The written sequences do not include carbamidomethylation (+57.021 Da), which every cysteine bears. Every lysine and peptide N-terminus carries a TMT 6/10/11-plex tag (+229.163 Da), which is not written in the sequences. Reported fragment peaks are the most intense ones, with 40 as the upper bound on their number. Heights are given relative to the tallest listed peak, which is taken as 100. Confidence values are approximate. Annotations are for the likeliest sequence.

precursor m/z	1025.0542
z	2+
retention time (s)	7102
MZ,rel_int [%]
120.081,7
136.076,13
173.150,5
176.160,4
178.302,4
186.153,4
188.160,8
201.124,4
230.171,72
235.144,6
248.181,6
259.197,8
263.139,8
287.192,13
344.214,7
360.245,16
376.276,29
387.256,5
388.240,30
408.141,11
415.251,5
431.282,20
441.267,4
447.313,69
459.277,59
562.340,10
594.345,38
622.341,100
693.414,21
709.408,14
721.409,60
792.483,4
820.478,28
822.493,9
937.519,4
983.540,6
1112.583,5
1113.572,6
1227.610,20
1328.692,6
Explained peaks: 376.276 y1 +K, 447.313 y2 +A, 562.340 y3 +D, 709.408 y4 +F, 822.493 y5 +I, 937.519 y6 +D, 1328.692 y9 +VYE, 287.192 b1 +G, 388.240 b2 +T, 459.277 b3 +A, 622.341 b4 +Y, 721.409 b5 +V, 820.478 b6 +V, 983.540 b7 +Y, 1112.583 b8 +E, 1227.610 b9 +D, 441.267 b3-H2O, 259.197 a1, 360.245 a2, 431.282 a3, 594.345 a4, 693.414 a5, 792.483 a6, 235.144 YV-CO internal, 263.139 YV internal, 408.141 YED internal, 120.081 imm(F), 136.076 imm(Y), 230.171 whole tag
Likeliest peptide: GTAYVVYEDIFDAK
Probability correct: 99%
Elemental formula: C90[13C]8H147N17[15N]2O28
Calculated monoisotopic mass: 2048.0872 Da
Error: +3.2 ppm
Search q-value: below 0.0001
Protein: Splicing factor 3B subunit 6 (Sf3b6, P59708)
Protein positions: 58-71
Observed mass: 2048.094 Da
Order not shown by the fragments: none

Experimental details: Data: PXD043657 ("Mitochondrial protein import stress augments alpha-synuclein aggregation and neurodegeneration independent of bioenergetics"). The sample comes from Mus musculus. The sample: material: spinal cord, Triton X-100 insoluble fraction; extract: 0.5% Triton X-100 insoluble fraction. Digestion: trypsin. The data come from Orbitrap Fusion Lumos.